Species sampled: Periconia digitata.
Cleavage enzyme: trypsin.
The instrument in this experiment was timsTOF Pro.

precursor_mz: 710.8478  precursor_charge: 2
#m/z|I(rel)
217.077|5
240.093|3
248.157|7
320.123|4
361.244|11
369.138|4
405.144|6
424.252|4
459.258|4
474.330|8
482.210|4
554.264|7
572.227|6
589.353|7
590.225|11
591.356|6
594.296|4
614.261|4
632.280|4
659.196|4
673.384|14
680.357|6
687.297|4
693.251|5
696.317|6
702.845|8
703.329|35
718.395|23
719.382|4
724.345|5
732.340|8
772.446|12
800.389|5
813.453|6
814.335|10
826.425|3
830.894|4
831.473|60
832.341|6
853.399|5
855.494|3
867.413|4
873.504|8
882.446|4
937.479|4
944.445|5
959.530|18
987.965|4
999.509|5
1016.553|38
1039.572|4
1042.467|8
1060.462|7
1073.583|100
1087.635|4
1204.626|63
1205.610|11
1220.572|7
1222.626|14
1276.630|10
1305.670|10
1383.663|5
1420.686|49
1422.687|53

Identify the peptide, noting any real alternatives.
DTMGGQIEDLITK
Match probability: 0.99

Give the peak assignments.
248.16 → y2
320.12 → a3
361.24 → y3
405.14 → b4
474.33 → y4
589.35 → y5
590.23 → b6
594.30 → y11-NH3++
718.40 → y6
814.34 → b8-H2O
831.47 → y7
832.34 → b8
959.53 → y8
1016.55 → y9
1042.47 → b10-H2O
1060.46 → b10
1073.58 → y10
1204.63 → y11
1305.67 → y12

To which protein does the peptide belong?
RhoGAP-domain-containing protein (PDIGIT_LOCUS7163, A0A9W4UEZ5), residues 749 to 761.

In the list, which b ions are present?
b4, b6, b8 and b10.